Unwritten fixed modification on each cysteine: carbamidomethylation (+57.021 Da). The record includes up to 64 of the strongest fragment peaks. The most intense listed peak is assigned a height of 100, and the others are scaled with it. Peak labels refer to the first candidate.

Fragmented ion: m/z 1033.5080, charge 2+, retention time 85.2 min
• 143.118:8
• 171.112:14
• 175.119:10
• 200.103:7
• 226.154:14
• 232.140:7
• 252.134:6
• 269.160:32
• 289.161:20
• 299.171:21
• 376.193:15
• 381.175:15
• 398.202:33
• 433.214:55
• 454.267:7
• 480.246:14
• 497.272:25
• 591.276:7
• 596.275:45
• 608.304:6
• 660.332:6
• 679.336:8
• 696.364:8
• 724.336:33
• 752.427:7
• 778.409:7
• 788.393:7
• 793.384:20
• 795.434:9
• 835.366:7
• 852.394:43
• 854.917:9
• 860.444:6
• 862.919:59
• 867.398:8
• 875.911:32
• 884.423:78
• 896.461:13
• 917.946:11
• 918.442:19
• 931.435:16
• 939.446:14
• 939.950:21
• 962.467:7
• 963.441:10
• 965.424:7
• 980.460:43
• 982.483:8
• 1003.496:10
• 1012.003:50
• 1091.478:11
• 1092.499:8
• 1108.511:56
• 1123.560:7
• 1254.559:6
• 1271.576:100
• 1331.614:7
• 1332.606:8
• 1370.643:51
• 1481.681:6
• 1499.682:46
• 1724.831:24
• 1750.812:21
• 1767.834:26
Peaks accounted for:
  175.12 y1 +R
  232.14 y2 +G
  289.16 y3 +G
  376.19 y4 +S
  433.21 y5 +G
  596.28 y6 +Y
  724.34 y7 +Q
  852.39 y8 +Q
  980.46 y9 +Q
  1108.51 y10 +Q
  1271.58 y11 +Y
  1370.64 y12 +V
  1499.68 y13 +E
  1767.83 y15 +PK[+43.0058]
  884.42 y15(2+)
  171.11 b2 +VA
  299.17 b3 +Q
  696.36 b6 +PK[+43.0058]E
  795.43 b7 +V
  917.95 b16(2+)
  835.37 y8-NH3
  1091.48 y10-NH3
  1254.56 y11-NH3
  1481.68 y13-H2O
  1750.81 y15-NH3
  875.91 y15-NH3(2+)
  939.45 y16-H2O(2+)
  679.34 b6-NH3
  778.41 b7-NH3
  143.12 a2
  200.10 internal-AQ
  269.16 internal-PK[+43.0058]
  398.20 internal-PK[+43.0058]E
  497.27 internal-PK[+43.0058]EV
  660.33 internal-PK[+43.0058]EVY
  788.39 internal-PK[+43.0058]EVYQ
  918.44 b16(2+) iso1
  939.95 y16-H2O(2+) iso1
Assignment: VAQPK[+43.0058]EVYQQQQYGSGGR
Conf.: 0.75
Not ruled out: [+43.0058]-VAQPKEVYQQQQYGSGGR - 0.25
Protein: Heterogeneous nuclear ribonucleoprotein A/B (HNRNPAB, Q99729); Protein's organism: Homo sapiens; Measured neutral mass: 2065.001 Da

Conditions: The sample was prepared from Homo sapiens. Experimental condition: strain: LoVo. The digest was prepared with trypsin. Method used for fragmentation: HCD.